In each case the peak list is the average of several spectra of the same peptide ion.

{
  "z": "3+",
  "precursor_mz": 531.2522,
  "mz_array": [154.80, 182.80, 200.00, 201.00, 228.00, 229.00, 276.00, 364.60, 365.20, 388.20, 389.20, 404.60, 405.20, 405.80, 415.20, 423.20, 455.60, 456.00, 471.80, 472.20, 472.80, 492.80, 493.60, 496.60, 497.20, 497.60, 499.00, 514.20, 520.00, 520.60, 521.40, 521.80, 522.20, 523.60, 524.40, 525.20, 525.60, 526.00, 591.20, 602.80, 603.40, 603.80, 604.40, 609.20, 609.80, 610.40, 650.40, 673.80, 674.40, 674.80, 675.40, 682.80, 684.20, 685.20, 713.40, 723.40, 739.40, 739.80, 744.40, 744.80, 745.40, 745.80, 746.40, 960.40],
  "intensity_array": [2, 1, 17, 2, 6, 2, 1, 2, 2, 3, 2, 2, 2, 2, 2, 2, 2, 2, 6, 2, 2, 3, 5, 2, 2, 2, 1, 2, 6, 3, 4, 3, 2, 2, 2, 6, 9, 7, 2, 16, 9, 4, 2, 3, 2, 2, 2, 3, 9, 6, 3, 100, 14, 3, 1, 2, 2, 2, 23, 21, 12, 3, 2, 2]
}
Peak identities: 200.00 = a2, 228.00 = b2, 405.20 = y3, 415.20 = y7++, 471.80 = y8++, 525.60 = prec-H2O+++, 591.20 = y5, 602.80 = y10++, 682.80 = y11++, 739.40 = y12++
Candidate peptides: {"NIC[Carbamidomethyl]YVITHGEEKE": "confident"}
PTMs: carbamidomethylation on C3
Theoretical neutral mass: 1590.7348 Da
Explained intensity: 44%
Backbone bonds with an ion: 7 of 12

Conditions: The sample was taken from Danio rerio. For these spectra the fragmentation method was CID. Fragment m/z values are accurate only to about 0.5.